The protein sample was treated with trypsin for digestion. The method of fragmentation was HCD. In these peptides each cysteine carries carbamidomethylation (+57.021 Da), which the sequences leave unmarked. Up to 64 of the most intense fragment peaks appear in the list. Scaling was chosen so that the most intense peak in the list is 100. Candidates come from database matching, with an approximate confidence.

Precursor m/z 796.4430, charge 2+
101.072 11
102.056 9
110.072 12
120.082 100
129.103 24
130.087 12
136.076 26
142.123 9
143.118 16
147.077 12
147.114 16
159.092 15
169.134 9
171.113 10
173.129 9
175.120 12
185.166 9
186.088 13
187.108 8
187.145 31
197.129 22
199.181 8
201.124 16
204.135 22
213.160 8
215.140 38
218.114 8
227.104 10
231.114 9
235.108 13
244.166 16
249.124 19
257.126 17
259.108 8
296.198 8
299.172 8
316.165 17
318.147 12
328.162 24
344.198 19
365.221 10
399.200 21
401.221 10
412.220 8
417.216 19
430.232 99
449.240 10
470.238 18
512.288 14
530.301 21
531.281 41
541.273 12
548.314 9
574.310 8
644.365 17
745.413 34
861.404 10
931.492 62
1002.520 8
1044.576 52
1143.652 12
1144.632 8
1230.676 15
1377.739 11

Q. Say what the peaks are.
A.
- y1, 147.114
- y2, 204.135
- y4, 430.232
- y5, 531.281
- y6, 644.365
- y7, 745.413
- y8, 931.492
- y9, 1044.576
- y10, 1143.652
- y11, 1230.676
- y12, 1377.739
- b2, 215.140
- b4, 449.240
- b5, 548.314
- y1-H2O, 129.103
- y1-NH3, 130.087
- y2-NH3, 187.108
- y4-H2O, 412.220
- b2-H2O, 197.129
- b3-H2O, 344.198
- b5-H2O, 530.301
- a2, 187.145
- internal VI-CO, 185.166
- internal VI, 213.160
- internal PE, 227.104
- internal TF-H2O, 231.114
- internal FS, 235.108
- internal TF, 249.124
- internal IWT, 401.221
- E immonium, 102.056
- F immonium, 120.082
- W immonium, 159.092

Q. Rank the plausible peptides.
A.
#1 LTFSVIWTLTPEGK | 99%